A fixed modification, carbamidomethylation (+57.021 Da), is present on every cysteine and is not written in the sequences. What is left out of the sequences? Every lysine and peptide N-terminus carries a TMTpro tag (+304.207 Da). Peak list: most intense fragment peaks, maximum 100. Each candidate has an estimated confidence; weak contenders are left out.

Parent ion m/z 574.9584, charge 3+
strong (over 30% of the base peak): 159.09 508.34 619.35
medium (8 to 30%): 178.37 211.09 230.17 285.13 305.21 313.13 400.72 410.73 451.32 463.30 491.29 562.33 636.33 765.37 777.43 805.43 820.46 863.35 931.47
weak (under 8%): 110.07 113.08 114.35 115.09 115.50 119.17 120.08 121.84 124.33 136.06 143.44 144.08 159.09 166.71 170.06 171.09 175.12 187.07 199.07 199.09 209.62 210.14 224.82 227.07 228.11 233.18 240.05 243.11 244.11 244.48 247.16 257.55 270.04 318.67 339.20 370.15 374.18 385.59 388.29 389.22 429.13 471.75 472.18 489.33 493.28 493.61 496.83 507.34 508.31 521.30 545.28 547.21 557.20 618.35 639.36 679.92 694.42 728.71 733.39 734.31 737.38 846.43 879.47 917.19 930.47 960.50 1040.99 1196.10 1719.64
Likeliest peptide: WAGWGS(ph)WGK (0.99)
Formula: C67[13C]14H114N15[15N]4O20P; Calculated monoisotopic mass: 1721.8576 Da; Precursor error: -2.5 ppm; Explained intensity: 55%; From protein: Protein Noxp20 (Fam114a1, Q9D281); Protein positions: 127-135; Stretches of unproven order: G5-S6
Assigned peaks: 159.09 [immonium W] | 244.11 [GW internal] | 305.21 [intact tag] | 339.20 [y3-NH3++] | 410.73 [y5-H3PO4++] | 451.32 [y1] | 463.30 [a1] | 491.29 [b1] | 508.34 [y2] | 562.33 [b2] | 619.35 [b3] | 694.42 [y3] | 777.43 [a4] | 805.43 [b4] | 820.46 [y5-H3PO4] | 931.47 [b6-H3PO4]

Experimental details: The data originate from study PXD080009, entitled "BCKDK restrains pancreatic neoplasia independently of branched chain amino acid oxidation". This sample is of Mus musculus origin. Pancreas ground under liquid nitrogen, lysed with SDC, S-trap tryptic digestion, TMTpro 16-plex labelling, Fe-NTA phosphopeptide enrichment, nanoLC Orbitrap Fusion Lumos with FAIMS, DDA hrMS2. Sample conditions: material: pancreas tissue; extract: phosphopeptide enrichment (Fe-NTA). Peptides were generated by digestion with trypsin. Spectra were recorded on Orbitrap Fusion Lumos using HCD fragmentation.